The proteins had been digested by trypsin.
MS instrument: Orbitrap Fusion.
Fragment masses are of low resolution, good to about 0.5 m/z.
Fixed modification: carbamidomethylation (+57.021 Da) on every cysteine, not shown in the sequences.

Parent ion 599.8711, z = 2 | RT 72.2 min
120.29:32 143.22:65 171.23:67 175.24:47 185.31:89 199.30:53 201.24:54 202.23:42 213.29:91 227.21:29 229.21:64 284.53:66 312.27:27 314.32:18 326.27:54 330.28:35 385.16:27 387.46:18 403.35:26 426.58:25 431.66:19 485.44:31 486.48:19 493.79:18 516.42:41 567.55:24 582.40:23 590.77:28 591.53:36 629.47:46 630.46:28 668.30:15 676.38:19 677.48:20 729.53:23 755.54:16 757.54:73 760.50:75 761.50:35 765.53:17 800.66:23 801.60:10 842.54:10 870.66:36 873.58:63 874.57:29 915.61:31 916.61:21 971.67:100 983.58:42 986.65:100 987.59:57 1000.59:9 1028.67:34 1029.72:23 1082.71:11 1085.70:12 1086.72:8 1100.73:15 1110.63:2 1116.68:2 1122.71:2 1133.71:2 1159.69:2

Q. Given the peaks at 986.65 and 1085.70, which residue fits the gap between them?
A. It works out to 99.05, which fits valine (V) (residue mass 99.07).

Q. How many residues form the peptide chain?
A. Number of residues: 10.

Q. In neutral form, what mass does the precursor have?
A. The neutral mass is 1197.728 Da, from (m/z − 1.00728) × 2.

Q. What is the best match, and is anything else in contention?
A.
1) IVLLCNVLVR 0.99

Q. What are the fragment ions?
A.
175.24: y1
387.46: y3
760.50: y6
873.58: y7
986.65: y8
493.79: y8++
1085.70: y9
213.29: b2
326.27: b3
185.31: a2
582.40: y5-H2O or b5-NH3
590.77: p-H2O++
761.50: y6 M+1
874.57: y7 M+1
987.59: y8 M+1
1086.72: y9 M+1

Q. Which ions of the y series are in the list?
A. y1, y3, y6, y7, y8 and y9.